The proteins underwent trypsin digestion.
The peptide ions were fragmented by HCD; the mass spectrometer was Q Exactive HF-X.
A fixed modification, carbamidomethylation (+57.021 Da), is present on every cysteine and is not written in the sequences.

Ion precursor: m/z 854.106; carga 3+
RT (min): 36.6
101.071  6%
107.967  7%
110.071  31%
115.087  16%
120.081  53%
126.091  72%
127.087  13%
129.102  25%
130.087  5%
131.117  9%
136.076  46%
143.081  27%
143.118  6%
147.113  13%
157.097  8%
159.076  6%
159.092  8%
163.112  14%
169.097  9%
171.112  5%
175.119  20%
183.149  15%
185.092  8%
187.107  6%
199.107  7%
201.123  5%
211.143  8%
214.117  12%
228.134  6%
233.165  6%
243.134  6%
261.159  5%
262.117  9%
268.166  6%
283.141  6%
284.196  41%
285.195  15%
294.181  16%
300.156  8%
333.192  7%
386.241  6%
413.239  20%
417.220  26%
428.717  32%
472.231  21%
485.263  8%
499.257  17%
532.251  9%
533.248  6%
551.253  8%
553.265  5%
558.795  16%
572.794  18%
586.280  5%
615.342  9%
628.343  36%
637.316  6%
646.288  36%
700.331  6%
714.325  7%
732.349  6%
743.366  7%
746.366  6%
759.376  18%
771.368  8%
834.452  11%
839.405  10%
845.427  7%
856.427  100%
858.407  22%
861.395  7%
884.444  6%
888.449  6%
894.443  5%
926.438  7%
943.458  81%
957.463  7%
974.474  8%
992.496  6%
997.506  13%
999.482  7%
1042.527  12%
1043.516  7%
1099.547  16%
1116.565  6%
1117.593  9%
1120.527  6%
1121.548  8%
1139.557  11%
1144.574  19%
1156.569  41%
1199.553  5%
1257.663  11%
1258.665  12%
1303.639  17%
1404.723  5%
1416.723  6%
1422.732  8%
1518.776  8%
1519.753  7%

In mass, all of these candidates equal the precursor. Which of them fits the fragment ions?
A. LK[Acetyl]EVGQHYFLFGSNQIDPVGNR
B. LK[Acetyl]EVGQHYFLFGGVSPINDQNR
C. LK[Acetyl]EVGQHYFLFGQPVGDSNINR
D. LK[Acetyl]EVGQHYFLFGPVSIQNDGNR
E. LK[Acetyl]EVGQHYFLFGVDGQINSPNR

The answer is LK[Acetyl]EVGQHYFLFGGVSPINDQNR, option B.

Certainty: confident
Annotated peaks: y7 at 856.427; y8 at 943.458; imm. K(ac)-NH3 at 126.091; imm. F at 120.081; imm. Y at 136.076; b2 at 284.196; y11 at 1156.569; y5 at 646.288; y7^2 at 428.717; imm. H at 110.071; y3 at 417.220; VG-CO internal at 129.102; y8^2 at 472.231; y1 at 175.119; b3 at 413.239; b9 at 1144.574; b9^2 at 572.794; y6 at 759.376; b8^2 at 499.257; y12 at 1303.639; y10 at 1099.547; PI-CO internal at 183.149; b8 at 997.506; GGV internal at 214.117; b10+i at 1258.665; y9 at 1042.527; b10 at 1257.663; b7 at 834.452; y7-NH3 at 839.405; y4 at 532.251; VS-H2O internal at 169.097; FGG internal at 262.117; PI internal at 211.143; SP internal at 185.092; VG internal at 157.097; b13 at 1518.776; K[Acetyl]E internal at 300.156; y8-NH3 at 926.438; IN internal at 228.134; imm. Q at 101.071; y13 at 1416.723; FL-CO internal at 233.165; imm. K(ac) at 143.118; VS internal at 187.107; b11 at 1404.723; FL internal at 261.159